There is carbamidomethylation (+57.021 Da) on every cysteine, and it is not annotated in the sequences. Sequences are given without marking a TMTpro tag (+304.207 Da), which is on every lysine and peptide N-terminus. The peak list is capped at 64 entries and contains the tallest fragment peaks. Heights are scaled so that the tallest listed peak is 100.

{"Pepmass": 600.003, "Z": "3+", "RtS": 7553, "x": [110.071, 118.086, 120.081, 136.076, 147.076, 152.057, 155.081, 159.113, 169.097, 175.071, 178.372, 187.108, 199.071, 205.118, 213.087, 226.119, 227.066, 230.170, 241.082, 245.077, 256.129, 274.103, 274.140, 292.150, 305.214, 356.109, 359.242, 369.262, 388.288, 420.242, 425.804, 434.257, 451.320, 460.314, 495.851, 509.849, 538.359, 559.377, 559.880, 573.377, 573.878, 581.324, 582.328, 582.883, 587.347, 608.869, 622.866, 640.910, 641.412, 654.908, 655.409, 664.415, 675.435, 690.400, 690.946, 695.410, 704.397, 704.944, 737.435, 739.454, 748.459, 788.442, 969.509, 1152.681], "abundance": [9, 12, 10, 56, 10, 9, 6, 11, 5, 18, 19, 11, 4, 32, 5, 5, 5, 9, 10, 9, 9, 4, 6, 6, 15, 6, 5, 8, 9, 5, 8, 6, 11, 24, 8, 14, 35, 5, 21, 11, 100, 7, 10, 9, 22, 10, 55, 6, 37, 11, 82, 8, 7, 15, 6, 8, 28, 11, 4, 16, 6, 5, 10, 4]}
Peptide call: KLS[+79.9663]VGAYVSSV, probability 99%
PTMs: phosphorylation on S3
Share of listed intensity explained: 59%
Backbone bonds with an ion: 8 of 10
Organism: Mus musculus
Precursor neutral mass: 1796.987 Da
Specificity: one end was not made by the enzyme
What each peak is:
  118.086 y1
  205.118 y2
  292.150 y3
  369.262 b1 2+
  425.804 b2 2+
  587.347 b5 2+
  622.866 b6 2+
  704.397 b7 2+
  187.108 y2-H2O
  274.140 y3-H2O
  460.314 b3-H3PO4 2+
  509.849 b4-H3PO4 2+
  538.359 b5-H3PO4 2+
  573.878 b6-H3PO4 2+
  655.409 b7-H3PO4 2+
  704.944 b8-H3PO4 2+
  748.459 b9-H3PO4 2+
  788.442 b9-H2O 2+
  147.076 int. SS-CO
  175.071 int. SS
  136.076 Imm-Y
  305.214 whole tag

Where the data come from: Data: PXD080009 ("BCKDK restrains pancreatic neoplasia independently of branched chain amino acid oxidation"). Sample: Mus musculus. Conditions of this sample: material: pancreas tissue; extract: phosphopeptide enrichment (Fe-NTA). The digest was prepared with trypsin. Setup: Orbitrap Fusion Lumos, HCD.